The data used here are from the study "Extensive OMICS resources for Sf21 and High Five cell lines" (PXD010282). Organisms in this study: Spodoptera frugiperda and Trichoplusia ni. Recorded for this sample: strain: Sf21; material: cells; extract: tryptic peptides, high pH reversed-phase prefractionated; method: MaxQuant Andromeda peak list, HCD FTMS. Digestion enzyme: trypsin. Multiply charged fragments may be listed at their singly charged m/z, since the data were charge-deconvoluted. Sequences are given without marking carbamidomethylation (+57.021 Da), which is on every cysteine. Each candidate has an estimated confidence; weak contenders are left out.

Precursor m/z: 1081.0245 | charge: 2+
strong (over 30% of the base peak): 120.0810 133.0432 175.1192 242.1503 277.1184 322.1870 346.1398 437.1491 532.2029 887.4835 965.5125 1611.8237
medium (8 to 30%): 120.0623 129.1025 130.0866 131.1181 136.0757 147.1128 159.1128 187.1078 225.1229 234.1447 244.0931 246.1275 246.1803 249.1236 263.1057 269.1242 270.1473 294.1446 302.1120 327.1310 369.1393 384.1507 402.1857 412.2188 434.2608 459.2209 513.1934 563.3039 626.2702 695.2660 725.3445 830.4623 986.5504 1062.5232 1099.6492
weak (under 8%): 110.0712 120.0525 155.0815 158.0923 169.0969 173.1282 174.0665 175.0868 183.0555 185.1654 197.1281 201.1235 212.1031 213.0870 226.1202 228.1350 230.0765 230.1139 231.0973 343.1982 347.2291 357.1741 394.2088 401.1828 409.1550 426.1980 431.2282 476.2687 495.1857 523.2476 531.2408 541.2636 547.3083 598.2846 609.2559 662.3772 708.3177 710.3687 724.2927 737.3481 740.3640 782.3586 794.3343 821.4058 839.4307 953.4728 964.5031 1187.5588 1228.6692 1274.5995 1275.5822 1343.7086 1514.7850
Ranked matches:
1. FECIPGNDELVGPAVESISK | near certain, 99%
Theoretical neutral mass: 2160.0409 Da | Mass error: -3.0 ppm | Share of listed intensity explained: 40% | Bonds covered: 14 of 19 | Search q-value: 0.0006 | Measured neutral mass: 2160.034 Da
Peak annotations:
* 120.0810 = immonium F
* 129.1025 = y1-H2O
* 130.0866 = y1-NH3
* 133.0432 = immonium C(cam)
* 147.1128 = y1
* 226.1202 = internal GPA
* 234.1447 = y2
* 249.1236 = a2
* 269.1242 = internal PGN
* 277.1184 = b2
* 347.2291 = y3
* 384.1507 = internal PGND
* 409.1550 = a3
* 434.2608 = y4
* 437.1491 = b3
* 513.1934 = internal PGNDE
* 563.3039 = y5
* 662.3772 = y6
* 830.4623 = y8
* 887.4835 = y9
* 986.5504 = y10
* 1228.6692 = y12
* 1343.7086 = y13
* 1611.8237 = y16